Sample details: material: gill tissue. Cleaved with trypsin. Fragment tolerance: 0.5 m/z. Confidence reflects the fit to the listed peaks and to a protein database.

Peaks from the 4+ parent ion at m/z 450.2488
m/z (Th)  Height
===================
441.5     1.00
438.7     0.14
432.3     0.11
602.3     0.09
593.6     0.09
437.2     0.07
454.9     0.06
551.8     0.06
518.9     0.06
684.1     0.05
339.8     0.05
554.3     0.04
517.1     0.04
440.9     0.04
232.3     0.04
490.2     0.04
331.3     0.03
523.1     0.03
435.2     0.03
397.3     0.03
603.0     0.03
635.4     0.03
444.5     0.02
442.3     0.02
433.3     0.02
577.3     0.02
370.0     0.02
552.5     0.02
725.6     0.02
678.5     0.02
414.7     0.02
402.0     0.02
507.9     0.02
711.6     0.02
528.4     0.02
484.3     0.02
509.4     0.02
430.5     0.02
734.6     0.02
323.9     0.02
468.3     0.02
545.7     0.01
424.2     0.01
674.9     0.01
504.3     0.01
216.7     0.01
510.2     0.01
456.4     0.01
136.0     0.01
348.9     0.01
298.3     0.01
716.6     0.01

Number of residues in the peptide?
It contains 15 residues.

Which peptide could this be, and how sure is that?
KTEIYKPLETYTVGR
Confidence in the match: 99%

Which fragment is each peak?
y2 at 232.3, y4 at 432.3, y4 13C at 433.3, y5-H2O at 577.3, b10-H2O²⁺ at 593.6, b10²⁺ at 602.3, b5 at 635.4, b11²⁺ at 684.1

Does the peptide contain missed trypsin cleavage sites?
The missed-cleavage count is 1, with no cut after K1.

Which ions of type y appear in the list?
y2 and y4.

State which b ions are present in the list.
b5, b10 and b11.